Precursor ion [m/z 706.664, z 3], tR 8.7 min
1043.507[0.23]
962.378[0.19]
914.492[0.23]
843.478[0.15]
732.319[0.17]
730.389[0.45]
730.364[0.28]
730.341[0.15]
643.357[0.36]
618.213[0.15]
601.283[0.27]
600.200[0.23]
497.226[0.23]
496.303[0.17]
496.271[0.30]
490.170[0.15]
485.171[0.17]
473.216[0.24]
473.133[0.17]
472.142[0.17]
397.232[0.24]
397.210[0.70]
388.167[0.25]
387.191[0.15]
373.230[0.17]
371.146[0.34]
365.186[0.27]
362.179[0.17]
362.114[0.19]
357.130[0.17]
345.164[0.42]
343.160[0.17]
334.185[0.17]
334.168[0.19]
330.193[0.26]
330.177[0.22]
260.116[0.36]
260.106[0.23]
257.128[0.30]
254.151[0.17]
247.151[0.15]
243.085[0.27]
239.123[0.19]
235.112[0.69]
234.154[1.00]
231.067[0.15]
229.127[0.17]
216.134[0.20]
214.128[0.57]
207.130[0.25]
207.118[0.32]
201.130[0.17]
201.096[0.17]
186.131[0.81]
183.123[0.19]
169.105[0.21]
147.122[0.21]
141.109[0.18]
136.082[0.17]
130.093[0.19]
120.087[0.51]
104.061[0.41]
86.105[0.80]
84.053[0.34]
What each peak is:
y2 +SK	234.15
y3 +Y	397.21
y4 +V	496.27
y5 +F	643.36
y6 +S	730.39
y7 +L	843.48
y8 +A	914.49
y9 +E	1043.51
b2 +NV	214.13
b3 +M	345.16
b4 +Q	473.22
b5 +Q	601.28
b6 +M	732.32
b8 +DD	962.38
y2-18	216.13
a2	186.13
int(MQQ)	388.17
int(QMDD)	490.17
Candidates, best first: {"NVMQQMDDIEALSFVYSK": "99%"}
Modifications: none
Elemental formula: C92H144N22O31S2
Backbone bonds with an ion: 14 of 17
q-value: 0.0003
From protein: Transcription termination factor Rho (rho, P56466)
Species: Helicobacter pylori
Observed mass: 2116.970 Da

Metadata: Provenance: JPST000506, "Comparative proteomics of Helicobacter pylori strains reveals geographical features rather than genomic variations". Sample conditions: organism: Helicobacter pylori. Digested with trypsin.